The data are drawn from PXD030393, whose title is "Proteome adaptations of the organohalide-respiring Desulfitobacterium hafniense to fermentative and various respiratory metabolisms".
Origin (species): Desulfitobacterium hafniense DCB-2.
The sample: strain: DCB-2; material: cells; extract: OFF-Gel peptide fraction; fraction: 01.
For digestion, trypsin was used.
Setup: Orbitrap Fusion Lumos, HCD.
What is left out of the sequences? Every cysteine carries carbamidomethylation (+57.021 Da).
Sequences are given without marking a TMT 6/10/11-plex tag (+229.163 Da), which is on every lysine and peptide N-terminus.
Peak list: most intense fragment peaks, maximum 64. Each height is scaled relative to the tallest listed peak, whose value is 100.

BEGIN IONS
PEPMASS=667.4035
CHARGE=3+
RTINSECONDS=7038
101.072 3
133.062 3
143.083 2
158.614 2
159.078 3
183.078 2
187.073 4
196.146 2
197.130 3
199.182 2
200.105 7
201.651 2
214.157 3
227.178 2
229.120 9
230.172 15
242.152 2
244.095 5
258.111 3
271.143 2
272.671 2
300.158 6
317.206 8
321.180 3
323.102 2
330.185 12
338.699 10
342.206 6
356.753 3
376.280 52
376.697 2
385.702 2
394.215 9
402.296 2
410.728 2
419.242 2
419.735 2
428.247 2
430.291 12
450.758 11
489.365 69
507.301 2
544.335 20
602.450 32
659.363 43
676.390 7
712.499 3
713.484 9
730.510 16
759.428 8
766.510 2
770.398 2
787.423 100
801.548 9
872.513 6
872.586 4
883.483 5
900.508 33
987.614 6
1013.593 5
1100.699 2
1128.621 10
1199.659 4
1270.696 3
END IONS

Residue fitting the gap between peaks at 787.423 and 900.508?
For a gap of 113.085, the match is leucine or isoleucine (L/I), with residue mass 113.084.

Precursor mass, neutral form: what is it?
1999.189 Da. Working: subtract the proton mass 1.00728 from the m/z, then multiply by 3.

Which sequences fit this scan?
SLNDQILDAAQLLK [0.99]

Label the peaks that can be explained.
101.072 imm(Q); 143.083 internal AA; 159.078 internal DA-CO; 187.073 internal DA; 199.182 internal IL-CO; 200.105 internal AQ; 214.157 internal QI-CO; 227.178 internal IL; 229.120 internal LD; 230.172 cleaved tag; 242.152 internal QI; 244.095 internal DQ; 258.111 internal DAA; 271.143 internal AAQ; 300.158 internal LDA; 317.206 b1; 342.206 internal ILD; 376.280 y1; 402.296 a2; 430.291 b2; 489.365 y2; 544.335 b3; 602.450 y3; 659.363 b4; 712.499 y4-H2O; 713.484 y4-NH3; 730.510 y4; 759.428 a5; 770.398 b5-NH3; 787.423 b5; 801.548 y5; 872.513 a6; 872.586 y6; 883.483 b6-NH3; 900.508 b6; 987.614 y7; 1013.593 b7; 1100.699 y8; 1128.621 b8; 1199.659 b9; 1270.696 b10